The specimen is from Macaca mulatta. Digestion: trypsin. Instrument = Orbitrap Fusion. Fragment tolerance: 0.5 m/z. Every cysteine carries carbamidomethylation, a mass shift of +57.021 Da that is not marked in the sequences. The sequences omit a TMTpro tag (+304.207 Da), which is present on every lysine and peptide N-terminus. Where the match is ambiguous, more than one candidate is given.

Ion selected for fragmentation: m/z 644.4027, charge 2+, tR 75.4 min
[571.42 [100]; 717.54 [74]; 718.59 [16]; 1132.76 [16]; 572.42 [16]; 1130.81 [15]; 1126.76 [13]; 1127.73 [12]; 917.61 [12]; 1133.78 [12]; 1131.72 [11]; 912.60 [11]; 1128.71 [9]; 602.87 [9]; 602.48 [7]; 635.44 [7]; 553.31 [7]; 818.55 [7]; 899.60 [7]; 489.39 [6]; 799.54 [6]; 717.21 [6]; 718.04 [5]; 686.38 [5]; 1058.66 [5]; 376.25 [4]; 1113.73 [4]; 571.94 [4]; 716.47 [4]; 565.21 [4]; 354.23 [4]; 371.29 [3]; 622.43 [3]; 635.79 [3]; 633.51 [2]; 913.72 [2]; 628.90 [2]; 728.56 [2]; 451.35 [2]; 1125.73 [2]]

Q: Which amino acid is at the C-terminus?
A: Arginine, i.e. R.

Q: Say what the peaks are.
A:
371.29  y3
571.42  y5
686.38  y6
799.54  y7
912.60  y8
376.25  b1
489.39  b2
602.48  b3
717.54  b4
818.55  b5
917.61  b6
1113.73  b8
354.23  y3-NH3
553.31  y5-H2O
899.60  b6-H2O
635.44  precursor-H2O++
913.72  y8 isotope

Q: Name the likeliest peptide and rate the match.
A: ALLDTVPVR
Reliability: almost certain

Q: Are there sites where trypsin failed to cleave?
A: Missed sites: 0.

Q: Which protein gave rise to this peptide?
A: Phospholipid transfer protein (PLTP, F6RAY8), residues 218 to 226; number of other genes with the same peptide: 1.

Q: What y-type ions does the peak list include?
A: y3, y5, y6, y7 and y8.